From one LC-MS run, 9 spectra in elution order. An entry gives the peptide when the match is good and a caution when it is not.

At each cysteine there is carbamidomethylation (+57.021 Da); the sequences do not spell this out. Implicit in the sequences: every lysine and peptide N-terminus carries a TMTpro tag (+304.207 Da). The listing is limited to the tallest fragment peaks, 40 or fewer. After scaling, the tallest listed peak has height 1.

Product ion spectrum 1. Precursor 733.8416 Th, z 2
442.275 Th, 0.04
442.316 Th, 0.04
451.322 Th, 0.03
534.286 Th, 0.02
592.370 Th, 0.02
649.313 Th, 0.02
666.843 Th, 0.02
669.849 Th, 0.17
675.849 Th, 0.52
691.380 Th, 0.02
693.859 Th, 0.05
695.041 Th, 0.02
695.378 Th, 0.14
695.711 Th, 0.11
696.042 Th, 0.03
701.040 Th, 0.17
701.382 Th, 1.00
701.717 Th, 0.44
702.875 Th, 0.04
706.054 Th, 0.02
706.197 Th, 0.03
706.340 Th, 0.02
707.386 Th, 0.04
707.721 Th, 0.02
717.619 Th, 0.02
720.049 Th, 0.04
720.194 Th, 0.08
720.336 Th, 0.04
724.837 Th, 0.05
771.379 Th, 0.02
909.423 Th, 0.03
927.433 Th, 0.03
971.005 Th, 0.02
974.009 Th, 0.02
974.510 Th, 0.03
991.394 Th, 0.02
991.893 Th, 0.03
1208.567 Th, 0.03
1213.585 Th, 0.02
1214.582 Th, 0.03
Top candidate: HSS(ph)FTYNAR
Posterior probability: 50%
Alternatives: HS(ph)SFTYNAR (prob. 40%)
Localization is not certain.
Peak annotations (first sequence):
- b1, 442.275
- prec-H2O 2+, 724.837
- y6, 771.379
- y8-H3PO4, 927.433

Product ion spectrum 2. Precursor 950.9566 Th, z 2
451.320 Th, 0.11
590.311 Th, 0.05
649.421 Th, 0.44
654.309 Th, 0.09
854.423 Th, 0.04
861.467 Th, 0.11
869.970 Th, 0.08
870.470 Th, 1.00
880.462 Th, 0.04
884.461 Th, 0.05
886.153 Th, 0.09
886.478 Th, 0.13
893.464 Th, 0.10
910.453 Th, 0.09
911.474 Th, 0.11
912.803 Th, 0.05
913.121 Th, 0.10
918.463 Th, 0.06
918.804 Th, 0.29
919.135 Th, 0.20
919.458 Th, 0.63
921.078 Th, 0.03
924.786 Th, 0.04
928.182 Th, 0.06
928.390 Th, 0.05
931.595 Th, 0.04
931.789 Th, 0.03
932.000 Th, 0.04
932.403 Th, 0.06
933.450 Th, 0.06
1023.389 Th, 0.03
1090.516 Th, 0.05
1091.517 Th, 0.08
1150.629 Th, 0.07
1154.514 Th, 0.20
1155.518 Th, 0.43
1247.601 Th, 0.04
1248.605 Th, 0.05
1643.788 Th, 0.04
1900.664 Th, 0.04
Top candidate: M(ox)SDSICGT(ph)PTK
Posterior probability: 90%
Peak annotations:
- y1, 451.320
- b3-CH4SO, 590.311
- y3, 649.421
- b3, 654.309
- b5, 854.423
- b8-H3PO4, 1154.514
- y8, 1247.601
- y8 iso1, 1248.605

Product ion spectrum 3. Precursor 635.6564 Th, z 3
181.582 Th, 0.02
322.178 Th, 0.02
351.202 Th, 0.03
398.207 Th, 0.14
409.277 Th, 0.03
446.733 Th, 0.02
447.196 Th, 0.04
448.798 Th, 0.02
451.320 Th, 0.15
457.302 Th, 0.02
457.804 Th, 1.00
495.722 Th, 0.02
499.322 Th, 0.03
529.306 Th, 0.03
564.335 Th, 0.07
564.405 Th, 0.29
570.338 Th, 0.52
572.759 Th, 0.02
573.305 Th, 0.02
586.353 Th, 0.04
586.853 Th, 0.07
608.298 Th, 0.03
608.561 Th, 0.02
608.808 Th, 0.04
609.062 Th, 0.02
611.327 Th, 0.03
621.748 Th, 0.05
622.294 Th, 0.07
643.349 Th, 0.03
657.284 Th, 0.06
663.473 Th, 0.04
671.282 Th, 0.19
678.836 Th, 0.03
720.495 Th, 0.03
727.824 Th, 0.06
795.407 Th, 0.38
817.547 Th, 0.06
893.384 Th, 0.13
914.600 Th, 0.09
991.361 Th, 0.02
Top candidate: SHNS(ph)T(ph)PPGVIK
Posterior probability: 99%
Peak annotations:
- b3 2+, 322.178
- internal PPGV, 351.202
- y5 2+, 409.277
- b5-H3PO4 2+, 447.196
- y1, 451.320
- y6 2+, 457.804
- b6-H3PO4 2+, 495.722
- y7-H3PO4 2+, 499.322
- b2, 529.306
- y2, 564.405
- b8-H3PO4 2+, 572.759
- b8 2+, 621.748
- b9-H3PO4 2+, 622.294
- b3, 643.349
- y3, 663.473
- b9 2+, 671.282
- b10-H3PO4 2+, 678.836
- y4, 720.495
- b10 2+, 727.824
- y5, 817.547
- b5-H3PO4, 893.384
- y6, 914.600
- b5, 991.361

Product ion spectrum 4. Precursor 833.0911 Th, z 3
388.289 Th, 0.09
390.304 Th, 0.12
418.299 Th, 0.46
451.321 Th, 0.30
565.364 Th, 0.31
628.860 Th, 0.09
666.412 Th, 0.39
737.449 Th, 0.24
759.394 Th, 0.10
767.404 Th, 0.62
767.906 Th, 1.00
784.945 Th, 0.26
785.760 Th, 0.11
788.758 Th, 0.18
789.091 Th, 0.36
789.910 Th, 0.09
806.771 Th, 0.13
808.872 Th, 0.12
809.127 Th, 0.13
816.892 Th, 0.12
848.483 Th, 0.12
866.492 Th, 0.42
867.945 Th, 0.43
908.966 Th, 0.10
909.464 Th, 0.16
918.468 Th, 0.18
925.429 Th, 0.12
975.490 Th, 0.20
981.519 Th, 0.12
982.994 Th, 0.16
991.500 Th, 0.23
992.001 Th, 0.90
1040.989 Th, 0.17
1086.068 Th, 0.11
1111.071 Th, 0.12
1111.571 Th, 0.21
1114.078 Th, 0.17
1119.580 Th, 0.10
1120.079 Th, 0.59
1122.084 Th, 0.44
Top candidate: IPSRNNVS(ph)TYDEATNK
Posterior probability: 60%
Alternatives: IPSRNNVST(ph)YDEATNK (prob. 25%); IPS(ph)RNNVSTYDEATNK (prob. 5%)
Localization is not certain.
Peak annotations (first sequence):
- a1, 390.304
- b1, 418.299
- y1, 451.321
- y2, 565.364
- y3, 666.412
- y4, 737.449
- b11-H3PO4 2+, 767.404
- b11-H3PO4 2+ iso1, 767.906
- y5-H2O, 848.483
- y5, 866.492
- y6, 981.519
- y15-H3PO4 2+, 991.500

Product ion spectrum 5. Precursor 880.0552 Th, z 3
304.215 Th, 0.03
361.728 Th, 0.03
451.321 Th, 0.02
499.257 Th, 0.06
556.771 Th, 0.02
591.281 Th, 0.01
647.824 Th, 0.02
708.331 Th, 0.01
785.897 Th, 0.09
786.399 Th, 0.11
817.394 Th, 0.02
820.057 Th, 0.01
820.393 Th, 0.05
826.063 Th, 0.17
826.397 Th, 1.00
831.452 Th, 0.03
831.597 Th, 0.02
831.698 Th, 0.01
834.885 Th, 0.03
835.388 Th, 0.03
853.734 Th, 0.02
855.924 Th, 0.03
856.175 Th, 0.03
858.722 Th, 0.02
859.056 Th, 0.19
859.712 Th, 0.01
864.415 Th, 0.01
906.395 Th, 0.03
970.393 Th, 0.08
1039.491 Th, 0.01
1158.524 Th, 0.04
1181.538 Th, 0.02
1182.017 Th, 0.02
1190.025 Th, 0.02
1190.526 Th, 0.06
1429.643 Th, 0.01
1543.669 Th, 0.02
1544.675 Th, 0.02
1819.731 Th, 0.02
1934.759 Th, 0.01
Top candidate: NCEM(ox)DYLLS(ph)DCDDRK
Posterior probability: 99%
Peak annotations:
- y2 2+, 304.215
- y3 2+, 361.728
- y1, 451.321
- y5 2+, 499.257
- y6 2+, 556.771
- y7-H3PO4 2+, 591.281
- y8-H3PO4 2+, 647.824
- b3, 708.331
- y10-H3PO4 2+, 785.897
- y10-H3PO4 2+ iso1, 786.399
- y10 2+, 834.885
- y10 2+ iso1, 835.388
- prec-CH4SO 3+, 858.722
- b5-CH4SO, 906.395
- b5, 970.393
- b10-H3PO4, 1543.669
- b10-H3PO4 iso1, 1544.675

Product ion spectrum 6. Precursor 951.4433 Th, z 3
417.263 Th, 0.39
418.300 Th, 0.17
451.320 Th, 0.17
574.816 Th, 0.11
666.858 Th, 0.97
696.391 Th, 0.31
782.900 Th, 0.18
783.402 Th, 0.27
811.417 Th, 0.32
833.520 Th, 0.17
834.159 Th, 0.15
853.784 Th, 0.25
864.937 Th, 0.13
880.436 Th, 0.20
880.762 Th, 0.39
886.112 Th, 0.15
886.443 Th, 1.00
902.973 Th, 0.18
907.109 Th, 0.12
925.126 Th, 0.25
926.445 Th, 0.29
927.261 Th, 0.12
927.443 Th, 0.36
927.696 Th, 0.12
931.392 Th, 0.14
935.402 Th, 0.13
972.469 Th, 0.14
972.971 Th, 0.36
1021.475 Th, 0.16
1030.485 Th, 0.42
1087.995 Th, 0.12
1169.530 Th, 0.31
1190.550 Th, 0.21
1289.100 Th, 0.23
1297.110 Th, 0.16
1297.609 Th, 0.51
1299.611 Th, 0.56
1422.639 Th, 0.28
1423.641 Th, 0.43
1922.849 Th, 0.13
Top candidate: LYDDDTYYS(ph)PSGEEPREK
Posterior probability: 98%
Peak annotations:
- y4 2+, 417.263
- b1, 418.300
- y1, 451.320
- y7 2+, 574.816
- y9 2+, 666.858
- b3, 696.391
- y11-H3PO4 2+, 782.900
- y11-H3PO4 2+ iso1, 783.402
- b4, 811.417
- y4, 833.520
- b5, 926.445
- y14-H3PO4 2+, 972.469
- b16-H3PO4 2+, 1087.995
- b7, 1190.550
- b9-H3PO4, 1422.639
- b9-H3PO4 iso1, 1423.641

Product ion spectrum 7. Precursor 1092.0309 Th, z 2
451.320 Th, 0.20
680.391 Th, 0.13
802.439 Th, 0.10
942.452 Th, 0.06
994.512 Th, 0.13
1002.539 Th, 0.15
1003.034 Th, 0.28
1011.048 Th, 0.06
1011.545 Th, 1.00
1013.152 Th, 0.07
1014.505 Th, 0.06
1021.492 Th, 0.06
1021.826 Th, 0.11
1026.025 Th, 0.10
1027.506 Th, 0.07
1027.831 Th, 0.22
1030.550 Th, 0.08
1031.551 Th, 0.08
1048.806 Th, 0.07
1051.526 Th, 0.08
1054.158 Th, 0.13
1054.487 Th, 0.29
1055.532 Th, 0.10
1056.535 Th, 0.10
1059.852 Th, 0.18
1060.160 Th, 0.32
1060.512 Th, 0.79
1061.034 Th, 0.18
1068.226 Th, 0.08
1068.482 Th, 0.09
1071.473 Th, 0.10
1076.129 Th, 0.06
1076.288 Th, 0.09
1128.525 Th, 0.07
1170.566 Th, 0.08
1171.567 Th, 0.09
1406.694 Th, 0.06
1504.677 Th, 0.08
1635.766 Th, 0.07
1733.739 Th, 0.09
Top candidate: NSNS(ph)IIDIM(ox)DNDK
Posterior probability: 55%
Alternatives: NS(ph)NSIIDIM(ox)DNDK (prob. 35%)
Localization is not certain.
Peak annotations (first sequence):
- y1, 451.320
- y3, 680.391
- b5-H3PO4, 802.439
- y5, 942.452
- b7-H3PO4, 1030.550
- b7-H3PO4 iso1, 1031.551
- y6, 1055.532
- y6 iso1, 1056.535
- b7, 1128.525
- y7, 1170.566
- y7 iso1, 1171.567

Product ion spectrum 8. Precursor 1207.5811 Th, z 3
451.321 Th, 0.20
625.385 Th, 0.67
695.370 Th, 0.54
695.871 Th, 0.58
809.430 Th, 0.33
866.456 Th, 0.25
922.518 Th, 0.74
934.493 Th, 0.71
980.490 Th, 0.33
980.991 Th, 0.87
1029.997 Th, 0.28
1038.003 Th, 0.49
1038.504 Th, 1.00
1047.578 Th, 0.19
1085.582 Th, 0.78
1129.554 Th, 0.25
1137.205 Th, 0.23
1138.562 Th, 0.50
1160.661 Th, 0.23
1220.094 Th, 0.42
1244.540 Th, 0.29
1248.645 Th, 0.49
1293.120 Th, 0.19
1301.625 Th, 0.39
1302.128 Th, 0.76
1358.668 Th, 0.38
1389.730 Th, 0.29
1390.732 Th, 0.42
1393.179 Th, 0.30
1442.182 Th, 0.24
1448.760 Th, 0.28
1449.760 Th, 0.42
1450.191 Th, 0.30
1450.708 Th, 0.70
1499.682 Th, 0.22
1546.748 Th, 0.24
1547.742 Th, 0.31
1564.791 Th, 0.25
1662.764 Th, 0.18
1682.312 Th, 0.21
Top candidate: RQTEDILNDNNINDDSLYYLS(ph)DSSK
Posterior probability: 95%
Peak annotations:
- y1, 451.321
- y3, 625.385
- b9 2+, 695.370
- b9 2+ iso1, 695.871
- y5-H3PO4, 809.430
- y6-H3PO4, 922.518
- b5, 934.493
- b14 2+, 980.490
- b15 2+, 1038.003
- b15 2+ iso1, 1038.504
- b6, 1047.578
- y7-H3PO4, 1085.582
- b17-NH3 2+, 1129.554
- b7, 1160.661
- y8-H3PO4, 1248.645
- b9, 1389.730
- b9 iso1, 1390.732
- y10-H3PO4, 1448.760
- y10-H3PO4 iso1, 1449.760
- y10, 1546.748
- y10 iso1, 1547.742

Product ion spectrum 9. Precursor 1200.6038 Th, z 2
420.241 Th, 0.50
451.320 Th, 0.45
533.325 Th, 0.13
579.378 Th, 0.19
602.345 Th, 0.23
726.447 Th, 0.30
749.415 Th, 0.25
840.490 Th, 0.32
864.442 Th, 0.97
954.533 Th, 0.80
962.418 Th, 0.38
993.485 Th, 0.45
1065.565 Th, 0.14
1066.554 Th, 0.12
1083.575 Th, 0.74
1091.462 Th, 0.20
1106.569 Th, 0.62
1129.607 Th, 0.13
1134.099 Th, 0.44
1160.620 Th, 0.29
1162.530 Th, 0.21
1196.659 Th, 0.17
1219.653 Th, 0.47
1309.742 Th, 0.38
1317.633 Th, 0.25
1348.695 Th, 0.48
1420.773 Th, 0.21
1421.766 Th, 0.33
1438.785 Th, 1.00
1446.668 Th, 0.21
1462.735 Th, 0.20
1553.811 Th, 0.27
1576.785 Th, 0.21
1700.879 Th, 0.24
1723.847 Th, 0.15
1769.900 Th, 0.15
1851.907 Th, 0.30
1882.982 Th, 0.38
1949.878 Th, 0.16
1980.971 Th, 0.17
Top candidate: DLS(ph)FDELLENNFQK
Posterior probability: 99%
Peak annotations:
- b1, 420.241
- y1, 451.320
- b2, 533.325
- y2, 579.378
- b3-H3PO4, 602.345
- y3, 726.447
- b4-H3PO4, 749.415
- y4, 840.490
- b5-H3PO4, 864.442
- y5, 954.533
- b5, 962.418
- b6-H3PO4, 993.485
- y6-H2O, 1065.565
- y6-NH3, 1066.554
- y6, 1083.575
- b6, 1091.462
- b7-H3PO4, 1106.569
- y7, 1196.659
- b8-H3PO4, 1219.653
- y8, 1309.742
- b8, 1317.633
- b9-H3PO4, 1348.695
- y9-H2O, 1420.773
- y9-NH3, 1421.766
- y9, 1438.785
- b9, 1446.668
- b10-H3PO4, 1462.735
- y10, 1553.811
- b11-H3PO4, 1576.785
- y11, 1700.879
- b12-H3PO4, 1723.847
- y12-H3PO4, 1769.900
- b13-H3PO4, 1851.907
- y13-H3PO4, 1882.982
- b13, 1949.878
- y13, 1980.971

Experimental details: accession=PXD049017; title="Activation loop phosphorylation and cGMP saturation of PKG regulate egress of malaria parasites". Sampled organism(s): Plasmodium falciparum 3D7. Recorded for this sample: strain: 3D7; material: schizonts; treatment: compound 2 for 2 h then washout for 15 min; extract: phosphopeptides (SMOAC TiO2 and Fe-NTA), high pH reversed-phase fraction; tmt mix: PKG-GFP control, pkg T695A and pkg T695E lines (rapamycin treated), 3 biological x 2 technical replicates; fraction: 4. Digestion: trypsin. Acquisition details: instrument Orbitrap Eclipse, fragmentation CID.